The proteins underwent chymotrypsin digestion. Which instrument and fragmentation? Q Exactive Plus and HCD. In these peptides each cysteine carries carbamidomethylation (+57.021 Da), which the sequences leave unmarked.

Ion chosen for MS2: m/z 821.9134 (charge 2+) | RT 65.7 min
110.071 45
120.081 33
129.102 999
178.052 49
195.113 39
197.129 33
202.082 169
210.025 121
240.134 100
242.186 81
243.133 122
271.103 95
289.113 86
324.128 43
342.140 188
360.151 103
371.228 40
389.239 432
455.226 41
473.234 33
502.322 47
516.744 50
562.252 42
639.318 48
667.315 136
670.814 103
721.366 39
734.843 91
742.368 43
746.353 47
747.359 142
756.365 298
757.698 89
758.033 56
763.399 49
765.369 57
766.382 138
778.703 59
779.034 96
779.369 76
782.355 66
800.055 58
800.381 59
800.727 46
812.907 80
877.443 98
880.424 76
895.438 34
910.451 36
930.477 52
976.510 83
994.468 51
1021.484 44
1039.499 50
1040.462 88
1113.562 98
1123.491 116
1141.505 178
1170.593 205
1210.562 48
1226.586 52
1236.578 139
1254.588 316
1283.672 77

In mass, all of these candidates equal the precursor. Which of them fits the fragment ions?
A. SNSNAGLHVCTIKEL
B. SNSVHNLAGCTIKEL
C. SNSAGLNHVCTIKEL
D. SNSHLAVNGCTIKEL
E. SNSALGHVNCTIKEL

E.

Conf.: 99%
Peak annotations: {"110.071": "immonium H", "202.082": "b2", "242.186": "int. IK", "243.133": "y2-H2O", "271.103": "b3-H2O", "289.113": "b3", "342.140": "b4-H2O", "360.151": "b4", "371.228": "y3-H2O", "389.239": "y3", "455.226": "b5-H2O", "473.234": "b5", "502.322": "y4", "562.252": "b11-H2O^2+", "639.318": "a7", "667.315": "b7", "747.359": "b14-H2O^2+", "756.365": "b14^2+", "763.399": "y6", "766.382": "b8", "812.907": "p-H2O^2+", "877.443": "y7", "880.424": "b9", "976.510": "y8", "1040.462": "b10", "1113.562": "y9", "1123.491": "b11-H2O", "1141.505": "b11", "1170.593": "y10", "1226.586": "a12", "1236.578": "b12-H2O", "1254.588": "b12", "1283.672": "y11"}